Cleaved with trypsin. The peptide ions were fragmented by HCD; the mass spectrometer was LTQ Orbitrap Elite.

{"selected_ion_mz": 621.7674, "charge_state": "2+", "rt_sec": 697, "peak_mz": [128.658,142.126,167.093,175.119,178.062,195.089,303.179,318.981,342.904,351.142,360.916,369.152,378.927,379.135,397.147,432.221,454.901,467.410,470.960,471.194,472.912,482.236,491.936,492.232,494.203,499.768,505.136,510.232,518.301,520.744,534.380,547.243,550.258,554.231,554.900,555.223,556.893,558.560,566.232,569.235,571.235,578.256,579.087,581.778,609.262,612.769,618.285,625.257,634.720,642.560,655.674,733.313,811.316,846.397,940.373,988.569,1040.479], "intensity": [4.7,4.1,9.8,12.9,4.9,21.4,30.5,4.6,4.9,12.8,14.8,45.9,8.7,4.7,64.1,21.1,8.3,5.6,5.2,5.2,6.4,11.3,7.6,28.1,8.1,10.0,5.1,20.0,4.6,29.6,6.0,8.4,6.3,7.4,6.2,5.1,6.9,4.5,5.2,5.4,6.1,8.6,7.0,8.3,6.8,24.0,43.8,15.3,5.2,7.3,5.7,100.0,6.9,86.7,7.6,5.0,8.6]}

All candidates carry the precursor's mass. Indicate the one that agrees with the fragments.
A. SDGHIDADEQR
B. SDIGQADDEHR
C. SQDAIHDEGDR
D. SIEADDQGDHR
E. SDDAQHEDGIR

Answer: A
Matched b and y fragment ions: 16 for A, 4 for B, 2 for C, 2 for D and 4 for E.

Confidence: 0.99
Fragment matches:
  175.12 y1
  303.18 y2
  432.22 y3
  547.24 y4
  618.29 y5
  733.31 y6
  846.40 y7
  492.23 y8(2+)
  1040.48 y9
  520.74 y9(2+)
  578.26 y10(2+)
  397.15 b4
  510.23 b5
  625.26 b6
  811.32 b8
  940.37 b9
  379.14 b4-H2O
  369.15 a4
  482.24 a5
  612.77 precursor-H2O(2+)
  167.09 internal GH-CO
  195.09 internal GH